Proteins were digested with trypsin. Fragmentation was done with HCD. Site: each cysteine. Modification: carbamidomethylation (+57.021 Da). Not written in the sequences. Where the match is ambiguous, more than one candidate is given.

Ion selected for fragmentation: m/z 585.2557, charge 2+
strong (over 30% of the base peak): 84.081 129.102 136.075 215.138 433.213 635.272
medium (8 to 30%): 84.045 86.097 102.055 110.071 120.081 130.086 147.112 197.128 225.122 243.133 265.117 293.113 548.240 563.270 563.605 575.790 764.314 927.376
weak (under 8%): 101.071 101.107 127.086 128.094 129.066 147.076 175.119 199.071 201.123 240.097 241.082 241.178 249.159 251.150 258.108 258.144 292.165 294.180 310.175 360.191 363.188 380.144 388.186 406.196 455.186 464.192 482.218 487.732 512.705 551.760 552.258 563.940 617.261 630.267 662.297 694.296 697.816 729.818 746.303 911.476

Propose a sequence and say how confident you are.
ELYESN[Deamidated]GSNR (99%)

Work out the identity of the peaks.
84.05	imm(E-H2O)
86.10	imm(L/I)
102.06	a1
136.08	imm(Y)
175.12	y1
215.14	a2
225.12	b2-H2O
243.13	b2
265.12	int YE-CO
293.11	int YE
380.14	int YES
388.19	b3-H2O
406.20	b3
433.21	y4
455.19	y8-H2O++
464.19	y8++
548.24	y5
617.26	y6-H2O
635.27	y6
746.30	y7-H2O
764.31	y7
927.38	y8

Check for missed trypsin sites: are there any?
No missed cleavages.

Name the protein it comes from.
Kinesin-like protein KIF14 (KIF14, Q15058), residues 1152 to 1161.

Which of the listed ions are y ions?
y1, y4, y5, y6, y7 and y8.